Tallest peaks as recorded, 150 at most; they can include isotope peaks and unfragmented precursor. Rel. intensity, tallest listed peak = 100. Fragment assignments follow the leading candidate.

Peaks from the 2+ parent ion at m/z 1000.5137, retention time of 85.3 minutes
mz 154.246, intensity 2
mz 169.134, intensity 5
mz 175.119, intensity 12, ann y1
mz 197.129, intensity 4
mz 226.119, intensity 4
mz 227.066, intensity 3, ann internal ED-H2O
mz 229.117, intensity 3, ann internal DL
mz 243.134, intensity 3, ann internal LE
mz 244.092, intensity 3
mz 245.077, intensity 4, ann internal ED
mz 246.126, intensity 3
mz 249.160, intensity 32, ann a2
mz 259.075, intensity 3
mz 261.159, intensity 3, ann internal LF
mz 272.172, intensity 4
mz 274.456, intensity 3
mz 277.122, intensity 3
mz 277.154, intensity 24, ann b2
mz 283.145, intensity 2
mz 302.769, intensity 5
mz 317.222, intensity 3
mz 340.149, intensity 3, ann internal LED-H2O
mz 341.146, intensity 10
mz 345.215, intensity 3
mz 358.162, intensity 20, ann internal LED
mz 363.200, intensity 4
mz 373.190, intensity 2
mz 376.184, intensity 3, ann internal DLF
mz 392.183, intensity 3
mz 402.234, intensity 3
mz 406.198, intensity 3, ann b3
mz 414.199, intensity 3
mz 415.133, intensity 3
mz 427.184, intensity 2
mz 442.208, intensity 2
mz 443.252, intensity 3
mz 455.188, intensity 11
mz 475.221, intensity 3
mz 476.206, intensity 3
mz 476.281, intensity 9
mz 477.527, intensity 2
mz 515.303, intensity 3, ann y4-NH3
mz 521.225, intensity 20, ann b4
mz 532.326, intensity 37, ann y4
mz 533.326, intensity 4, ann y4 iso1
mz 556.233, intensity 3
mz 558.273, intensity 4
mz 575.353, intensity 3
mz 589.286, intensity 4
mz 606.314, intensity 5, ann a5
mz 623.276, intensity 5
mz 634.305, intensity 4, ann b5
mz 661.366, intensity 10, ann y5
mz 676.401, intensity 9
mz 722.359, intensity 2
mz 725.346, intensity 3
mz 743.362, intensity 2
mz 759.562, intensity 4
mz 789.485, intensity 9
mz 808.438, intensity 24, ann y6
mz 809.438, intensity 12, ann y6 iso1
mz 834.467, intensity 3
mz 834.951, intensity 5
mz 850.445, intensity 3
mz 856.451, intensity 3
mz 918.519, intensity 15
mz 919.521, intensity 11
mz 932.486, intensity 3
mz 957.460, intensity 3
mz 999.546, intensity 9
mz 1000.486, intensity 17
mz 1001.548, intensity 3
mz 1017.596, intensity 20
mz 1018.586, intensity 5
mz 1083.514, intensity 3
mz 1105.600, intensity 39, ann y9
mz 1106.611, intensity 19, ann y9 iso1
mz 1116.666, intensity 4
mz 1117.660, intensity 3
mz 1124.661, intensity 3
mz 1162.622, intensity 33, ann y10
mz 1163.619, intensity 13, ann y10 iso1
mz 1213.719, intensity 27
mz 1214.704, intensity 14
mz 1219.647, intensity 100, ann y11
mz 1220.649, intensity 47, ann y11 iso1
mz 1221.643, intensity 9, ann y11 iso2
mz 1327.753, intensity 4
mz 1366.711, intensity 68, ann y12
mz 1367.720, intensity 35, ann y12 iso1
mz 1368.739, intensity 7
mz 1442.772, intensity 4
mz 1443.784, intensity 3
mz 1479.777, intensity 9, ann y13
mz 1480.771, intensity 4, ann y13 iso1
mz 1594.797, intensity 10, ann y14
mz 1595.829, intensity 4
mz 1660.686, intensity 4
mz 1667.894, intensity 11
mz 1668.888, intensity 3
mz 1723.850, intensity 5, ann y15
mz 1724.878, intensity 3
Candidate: YLEDLFGGPTVFEPFLR
Assignment confidence: almost certain, 99%
Molecular formula: C97H138N20O26
Monoisotopic mass: 1999.0091 Da
Precursor mass error: +1.9 ppm
Explained intensity: 64%
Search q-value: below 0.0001
Observed mass: 1999.013 Da

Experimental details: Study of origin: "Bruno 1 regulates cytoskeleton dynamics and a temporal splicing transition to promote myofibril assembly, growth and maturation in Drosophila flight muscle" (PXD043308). The sample comes from Drosophila melanogaster. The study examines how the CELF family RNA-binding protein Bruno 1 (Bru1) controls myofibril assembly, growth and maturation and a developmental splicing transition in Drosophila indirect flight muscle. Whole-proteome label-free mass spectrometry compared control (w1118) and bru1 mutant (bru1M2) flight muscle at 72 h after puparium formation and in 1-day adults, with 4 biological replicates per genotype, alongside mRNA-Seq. Recorded for this sample: material: flight muscle. Protease: trypsin. Tandem mass spectra were obtained on Q Exactive HF by means of HCD fragmentation.